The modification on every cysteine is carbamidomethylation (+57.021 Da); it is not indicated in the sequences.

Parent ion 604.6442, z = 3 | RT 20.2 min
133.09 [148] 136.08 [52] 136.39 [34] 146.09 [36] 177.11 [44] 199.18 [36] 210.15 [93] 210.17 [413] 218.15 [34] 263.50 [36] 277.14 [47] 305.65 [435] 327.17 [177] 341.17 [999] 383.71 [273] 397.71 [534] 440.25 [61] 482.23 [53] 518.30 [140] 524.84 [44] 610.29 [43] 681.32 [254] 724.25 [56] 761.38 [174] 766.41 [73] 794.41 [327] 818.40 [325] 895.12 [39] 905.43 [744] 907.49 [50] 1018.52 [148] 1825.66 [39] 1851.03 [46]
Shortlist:
- RMGHAGALISGGADTAQAK, probability 0.99
Modified residues: none; Elemental formula: C74H126N26O25S; Mass error: -0.0 ppm; Source protein: Succinate--CoA ligase [ADP-forming] subunit alpha (sucD, Q0KE74); Location: 249-267; Measured neutral mass: 1810.911 Da; Residues the ladder does not order: R1-H4, G12-D14, T15-Q17, A18-K19
Fragment annotation: 218.15 y2, 518.30 y5, 761.38 y8, 818.40 y9, 905.43 y10, 1018.52 y11, 482.23 b4, 277.14 b5++, 610.29 b6, 305.65 b6++, 681.32 b7, 341.17 b7++, 794.41 b8, 397.71 b8++, 907.49 b9, 766.41 a8

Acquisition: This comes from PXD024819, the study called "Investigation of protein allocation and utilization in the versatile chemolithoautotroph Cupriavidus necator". The sample was obtained from Cupriavidus necator H16. Conditions of this sample: strain: H16 (DSM 428); genome: GCA_000009285.2; material: whole cells; setting: chemostat steady state; medium: minimal medium, ammonium limitation (fructose carbon source); dilution rate: 0.25 per hour. Digest: trypsin. Instrument = Q Exactive HF; fragmentation = HCD.